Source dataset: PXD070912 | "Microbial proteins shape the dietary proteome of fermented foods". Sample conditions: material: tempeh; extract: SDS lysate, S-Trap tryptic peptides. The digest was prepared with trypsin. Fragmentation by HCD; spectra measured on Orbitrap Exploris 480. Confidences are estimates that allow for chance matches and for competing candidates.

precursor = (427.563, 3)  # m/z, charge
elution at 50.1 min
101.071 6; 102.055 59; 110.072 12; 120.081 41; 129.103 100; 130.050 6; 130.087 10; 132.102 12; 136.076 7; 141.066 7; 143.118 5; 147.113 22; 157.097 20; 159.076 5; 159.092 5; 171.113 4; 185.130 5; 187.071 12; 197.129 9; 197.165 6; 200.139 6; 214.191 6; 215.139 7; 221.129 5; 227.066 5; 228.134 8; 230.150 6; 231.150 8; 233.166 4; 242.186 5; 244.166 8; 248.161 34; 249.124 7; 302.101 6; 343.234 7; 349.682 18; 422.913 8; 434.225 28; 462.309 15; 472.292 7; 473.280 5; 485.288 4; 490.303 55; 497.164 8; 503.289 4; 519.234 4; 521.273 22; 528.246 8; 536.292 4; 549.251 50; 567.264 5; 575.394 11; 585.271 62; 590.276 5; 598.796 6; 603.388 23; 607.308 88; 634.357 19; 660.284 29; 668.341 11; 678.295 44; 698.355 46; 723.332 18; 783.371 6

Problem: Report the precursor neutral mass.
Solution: The value is 1279.667 Da, the product of (m/z − 1.00728) and 3.

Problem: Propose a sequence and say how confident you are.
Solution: KITFLEDGETK (confidence 0.99)

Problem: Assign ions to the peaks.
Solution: y(1) 147.11; y(2) 248.16; y(4) 434.23; y(5) 549.25; y(6) 678.30; b(2) 242.19; b(3) 343.23; b(4) 490.30; b(5) 603.39; y(1)-H2O 129.10; y(1)-NH3 130.09; y(2)-H2O 230.15; y(6)-H2O 660.28; b(4)-H2O 472.29; b(4)-NH3 473.28; a(2) 214.19; a(4) 462.31; a(5) 575.39; int EDG 302.10; E immonium 102.06; F immonium 120.08

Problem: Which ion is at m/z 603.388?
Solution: The ion b(5) gives the peak at m/z 603.388; it corresponds to the first 5 residues (KITFL), charge 1+.

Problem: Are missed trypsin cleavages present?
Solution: 1 found, after K1.